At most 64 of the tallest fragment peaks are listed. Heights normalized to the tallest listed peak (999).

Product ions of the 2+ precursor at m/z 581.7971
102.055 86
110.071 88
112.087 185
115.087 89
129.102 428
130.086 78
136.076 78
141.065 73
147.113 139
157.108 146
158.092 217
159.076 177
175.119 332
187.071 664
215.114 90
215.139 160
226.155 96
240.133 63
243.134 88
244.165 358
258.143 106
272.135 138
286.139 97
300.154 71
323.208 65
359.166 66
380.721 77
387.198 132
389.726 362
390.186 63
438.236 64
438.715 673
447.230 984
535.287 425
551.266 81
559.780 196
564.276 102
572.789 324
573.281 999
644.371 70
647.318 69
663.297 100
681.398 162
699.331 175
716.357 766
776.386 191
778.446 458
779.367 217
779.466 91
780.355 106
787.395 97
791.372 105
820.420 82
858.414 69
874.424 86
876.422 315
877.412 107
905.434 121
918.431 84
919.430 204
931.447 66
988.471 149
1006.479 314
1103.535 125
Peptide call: RTELTDASGGR
Confidence: very high
PTMs: none; Calculated monoisotopic mass: 1161.5738 Da; Share of listed intensity explained: 53%; From protein: Disco-interacting protein 2 homolog A (DIP2A, Q14689); Residues: 1438-1448; Taxon: Homo sapiens; Order not shown by the fragments: L4-D6
Peak identities: 102.055 imm E | 112.087 imm R-NH3 | 141.065 internal AS-H2O | 157.108 y1-H2O | 158.092 y1-NH3 | 159.076 internal AS | 175.119 y1 | 187.071 internal DA | 215.114 y2-NH3 | 215.139 internal LT | 243.134 internal EL | 272.135 y3-NH3 | 359.166 y4-NH3 | 387.198 b3 | 447.230 y5 | 572.789 precursor-H2O 2+ | 573.281 precursor-NH3 2+ | 699.331 b6-NH3 | 716.357 b6 | 776.386 y8 | 787.395 b7 | 874.424 b8 | 905.434 y9 | 931.447 b9 | 988.471 b10 | 1006.479 y10

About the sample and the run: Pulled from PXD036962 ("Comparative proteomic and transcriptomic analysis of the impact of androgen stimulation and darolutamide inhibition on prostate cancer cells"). The material is from Homo sapiens. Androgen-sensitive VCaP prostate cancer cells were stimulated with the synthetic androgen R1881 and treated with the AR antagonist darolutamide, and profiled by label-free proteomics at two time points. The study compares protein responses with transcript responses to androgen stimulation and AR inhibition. Sample conditions: strain: VCaP; material: prostate cancer cell line. The proteins were cleaved with trypsin. The mass spectrometer used was Q Exactive Plus, with HCD as the fragmentation method.